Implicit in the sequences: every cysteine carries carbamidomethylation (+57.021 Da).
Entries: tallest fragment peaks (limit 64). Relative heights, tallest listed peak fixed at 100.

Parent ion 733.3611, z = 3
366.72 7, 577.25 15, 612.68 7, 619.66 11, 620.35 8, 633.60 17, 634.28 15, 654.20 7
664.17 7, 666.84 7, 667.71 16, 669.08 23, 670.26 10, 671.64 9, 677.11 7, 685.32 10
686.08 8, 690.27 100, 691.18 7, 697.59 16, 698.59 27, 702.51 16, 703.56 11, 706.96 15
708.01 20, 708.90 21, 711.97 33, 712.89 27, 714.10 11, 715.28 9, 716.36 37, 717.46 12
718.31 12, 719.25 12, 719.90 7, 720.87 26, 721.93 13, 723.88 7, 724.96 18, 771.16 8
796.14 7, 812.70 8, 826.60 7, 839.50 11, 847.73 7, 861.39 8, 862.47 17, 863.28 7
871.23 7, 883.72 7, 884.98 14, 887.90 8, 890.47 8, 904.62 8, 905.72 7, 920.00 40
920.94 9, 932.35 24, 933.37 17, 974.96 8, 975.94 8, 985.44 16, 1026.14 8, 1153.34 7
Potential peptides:
- LDYESMEREIAEPLFDLK (90%)
Mods: none; Elemental formula: C98H152N22O33S; Monoisotopic mass: 2197.0613 Da; Precursor error: +0.1 ppm; Share of listed intensity explained: 15%; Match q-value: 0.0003; Residues the ladder does not order: L1-D2, Y3-S5, M6-E9, P13-K18
Identified fragments:
y(6)^2	366.72
y(7)	861.39
y(8)	932.35
y(13)^2	796.14
y(16)^2	985.44
b(9)	1153.34
b(9)^2	577.25
b(10)^2	634.28
b(12)-18^2	724.96
y(8)+i	933.37

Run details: Peptides were produced with trypsin as the protease. Ion dissociation was performed by CID. MS2 resolution: low (0.5 m/z tolerance).